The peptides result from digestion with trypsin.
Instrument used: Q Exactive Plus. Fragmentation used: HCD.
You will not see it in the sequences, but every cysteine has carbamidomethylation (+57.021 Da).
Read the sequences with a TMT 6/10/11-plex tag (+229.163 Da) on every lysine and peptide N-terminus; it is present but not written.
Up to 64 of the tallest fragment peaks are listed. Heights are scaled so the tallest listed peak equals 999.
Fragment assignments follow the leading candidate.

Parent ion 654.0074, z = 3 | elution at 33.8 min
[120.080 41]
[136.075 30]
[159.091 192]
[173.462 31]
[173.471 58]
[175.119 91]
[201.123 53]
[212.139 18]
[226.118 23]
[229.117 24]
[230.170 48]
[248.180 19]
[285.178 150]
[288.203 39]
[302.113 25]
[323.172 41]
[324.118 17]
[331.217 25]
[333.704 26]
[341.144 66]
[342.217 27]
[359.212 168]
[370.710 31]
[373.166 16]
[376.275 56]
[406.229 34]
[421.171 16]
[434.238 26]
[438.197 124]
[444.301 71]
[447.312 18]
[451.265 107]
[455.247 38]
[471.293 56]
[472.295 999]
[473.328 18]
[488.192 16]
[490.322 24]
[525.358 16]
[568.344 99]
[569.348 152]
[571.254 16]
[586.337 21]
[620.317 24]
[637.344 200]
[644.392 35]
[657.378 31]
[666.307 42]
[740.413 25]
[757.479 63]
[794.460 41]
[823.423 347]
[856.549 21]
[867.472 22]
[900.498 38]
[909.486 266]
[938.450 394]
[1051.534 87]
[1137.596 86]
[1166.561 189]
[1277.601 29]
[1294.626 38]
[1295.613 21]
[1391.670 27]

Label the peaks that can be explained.
136.075 (Imm-Y), 159.091 (Imm-W), 175.119 (y1), 201.123 (int DI-CO), 226.118 (int PQ), 229.117 (int DI), 230.170 (tag ion), 288.203 (y2), 302.113 (int DW), 323.172 (int PPQ), 331.217 (a1), 341.144 (int PQD), 359.212 (b1), 373.166 (int WW), 434.238 (y3-NH3), 438.197 (int PPQD), 444.301 (a2), 451.265 (y3), 472.295 (b2), 488.192 (int DWW), 569.348 (b3), 620.317 (y4-NH3), 637.344 (y4), 666.307 (int PPQDID), 794.460 (b5), 823.423 (y5), 909.486 (b6), 938.450 (y6), 1051.534 (y7), 1137.596 (b8), 1166.561 (y8), 1277.601 (y9-NH3), 1294.626 (y9), 1391.670 (y10)

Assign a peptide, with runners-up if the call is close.
ELPPQDIDWWYIR (confidence 0.99)

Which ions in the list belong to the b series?
b1, b2, b3, b5, b6 and b8.

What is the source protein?
40S ribosomal protein S19-like protein (CTHT_0071200, G0SFK8, Chaetomium thermophilum), residues 45 to 57.

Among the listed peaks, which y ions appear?
y1, y2, y3, y4, y5, y6, y7, y8, y9 and y10.

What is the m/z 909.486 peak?
m/z 909.486 is assigned as b6, that is, the first 6 residues (ELPPQD), charge 1+.